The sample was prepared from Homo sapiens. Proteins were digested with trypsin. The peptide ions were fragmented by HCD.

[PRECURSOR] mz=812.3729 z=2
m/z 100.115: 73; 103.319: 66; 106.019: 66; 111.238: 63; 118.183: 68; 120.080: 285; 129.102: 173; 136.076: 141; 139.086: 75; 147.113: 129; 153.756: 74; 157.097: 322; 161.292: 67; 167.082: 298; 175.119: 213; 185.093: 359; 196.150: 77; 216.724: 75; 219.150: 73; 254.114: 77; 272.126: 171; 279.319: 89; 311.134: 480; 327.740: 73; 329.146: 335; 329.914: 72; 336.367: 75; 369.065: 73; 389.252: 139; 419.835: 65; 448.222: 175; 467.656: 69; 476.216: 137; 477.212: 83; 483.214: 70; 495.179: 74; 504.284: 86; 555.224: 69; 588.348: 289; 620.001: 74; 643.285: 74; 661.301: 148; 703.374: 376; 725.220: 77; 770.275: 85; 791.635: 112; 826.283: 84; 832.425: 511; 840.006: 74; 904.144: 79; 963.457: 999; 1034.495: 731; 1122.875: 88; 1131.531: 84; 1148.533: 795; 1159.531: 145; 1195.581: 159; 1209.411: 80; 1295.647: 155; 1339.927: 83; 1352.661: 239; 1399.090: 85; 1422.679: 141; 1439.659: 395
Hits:
1) [Acetyl]-AASGFNAMEDAQTLR: secure
PTMs: acetylation on the N-terminus
Chemical formula: C67H106N20O25S
Bond coverage: 11 of 14
Protein match: Annexin A4 (ANXA4, P09525)
Residues: 10-24
Measured neutral mass: 1622.731 Da
Residues whose order the peaks leave open: A1-A2, A11-Q12, T13-L14
Fragment assignments:
m/z 175.12: y1
m/z 389.25: y3
m/z 588.35: y5
m/z 703.37: y6
m/z 832.43: y7
m/z 963.46: y8
m/z 1034.50: y9
m/z 1148.53: y10
m/z 1439.66: y13
m/z 185.09: b2
m/z 272.13: b3
m/z 329.15: b4
m/z 476.22: b5
m/z 661.30: b7
m/z 167.08: b2-H2O
m/z 254.11: b3-H2O
m/z 311.13: b4-H2O
m/z 643.29: b7-H2O
m/z 157.10: a2
m/z 448.22: a5
m/z 120.08: immonium F